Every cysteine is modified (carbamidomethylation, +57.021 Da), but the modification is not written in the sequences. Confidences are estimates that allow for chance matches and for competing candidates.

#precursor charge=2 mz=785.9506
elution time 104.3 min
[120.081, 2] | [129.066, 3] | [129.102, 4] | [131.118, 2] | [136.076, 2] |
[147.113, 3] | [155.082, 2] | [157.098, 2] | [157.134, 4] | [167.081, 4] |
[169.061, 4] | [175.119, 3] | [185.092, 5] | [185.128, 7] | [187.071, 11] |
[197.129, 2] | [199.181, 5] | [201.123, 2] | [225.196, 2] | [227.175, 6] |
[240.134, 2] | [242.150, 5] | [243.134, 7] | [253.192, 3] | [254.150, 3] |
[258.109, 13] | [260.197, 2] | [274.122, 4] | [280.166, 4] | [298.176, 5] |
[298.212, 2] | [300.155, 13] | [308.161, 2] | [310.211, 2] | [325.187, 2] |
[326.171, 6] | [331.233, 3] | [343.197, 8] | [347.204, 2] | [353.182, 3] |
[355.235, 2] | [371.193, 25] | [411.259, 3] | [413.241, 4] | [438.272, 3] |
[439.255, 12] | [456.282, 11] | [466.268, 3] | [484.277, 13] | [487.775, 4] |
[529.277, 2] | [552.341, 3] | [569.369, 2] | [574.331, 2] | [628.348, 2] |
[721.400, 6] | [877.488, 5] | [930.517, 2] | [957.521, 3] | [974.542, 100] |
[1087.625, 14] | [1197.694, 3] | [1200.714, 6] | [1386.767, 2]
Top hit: IAGELLPGVFQVTAR [0.99]
Mods: none
Error: -0.8 ppm
Intensity explained: 79%
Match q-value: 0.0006
Residues whose order the peaks leave open: I1-A2, G8-V9, Q11-V12, T13-A14
Fragment matches: 120.081: imm F; 129.066: internal-AG; 129.102: internal-GV-CO; 155.082: internal-PG; 157.098: internal-GV; 157.134: a2; 169.061: internal-GE-H2O; 175.119: y1; 185.128: b2; 187.071: internal-GE; 199.181: internal-LL-CO; 201.123: internal-VT; 227.175: internal-LL; 242.150: b3; 243.134: internal-EL; 254.150: internal-PGV; 258.109: internal-AGE; 300.155: internal-GEL; 343.197: a4; 347.204: y3; 353.182: b4-H2O; 371.193: b4; 413.241: internal-GELL; 456.282: a5; 466.268: b5-H2O; 484.277: b5; 487.775: y9^2; 529.277: internal-PGVFQ; 574.331: y5; 628.348: internal-PGVFQV; 721.400: y6; 877.488: y8; 957.521: y9-NH3; 974.542: y9; 1087.625: y10; 1200.714: y11; 1386.767: y13

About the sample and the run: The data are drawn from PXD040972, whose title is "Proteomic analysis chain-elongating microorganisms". Recorded for this sample: organism: Clostridium kluyveri-dominated enrichment culture; material: cell pellet; medium: mineral medium. Digest: trypsin. Instrument and fragmentation method: Q Exactive, HCD.